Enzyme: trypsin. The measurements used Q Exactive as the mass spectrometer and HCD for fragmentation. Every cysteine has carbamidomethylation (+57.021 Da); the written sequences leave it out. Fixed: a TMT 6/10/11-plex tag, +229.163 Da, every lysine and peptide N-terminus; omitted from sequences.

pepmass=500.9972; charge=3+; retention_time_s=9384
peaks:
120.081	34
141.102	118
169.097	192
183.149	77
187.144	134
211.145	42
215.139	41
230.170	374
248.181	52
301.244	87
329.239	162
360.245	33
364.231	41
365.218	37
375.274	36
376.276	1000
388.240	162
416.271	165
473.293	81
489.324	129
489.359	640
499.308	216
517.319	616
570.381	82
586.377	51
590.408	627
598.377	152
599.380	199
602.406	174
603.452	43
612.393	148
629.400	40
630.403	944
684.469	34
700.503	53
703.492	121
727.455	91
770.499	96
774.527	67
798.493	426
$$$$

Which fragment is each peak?
141.10 is int(PA-CO) | 169.10 is int(PA) | 183.15 is int(LP-CO) | 187.14 is int(TL-CO) | 211.15 is int(LP) | 215.14 is int(TL) | 230.17 is intact tag | 301.24 is a1 | 329.24 is b1 | 376.28 is y1 | 416.27 is b2 | 489.32 is a3 | 489.36 is y2 | 499.31 is b3-H2O | 517.32 is b3 | 590.41 is y3 | 602.41 is a4 | 612.39 is b4-H2O | 630.40 is b4 | 703.49 is y4 | 727.46 is b5 | 770.50 is a6 | 774.53 is y5 | 798.49 is b6

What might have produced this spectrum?
VSTLPAITLK, probability 99%

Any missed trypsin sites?
It has none.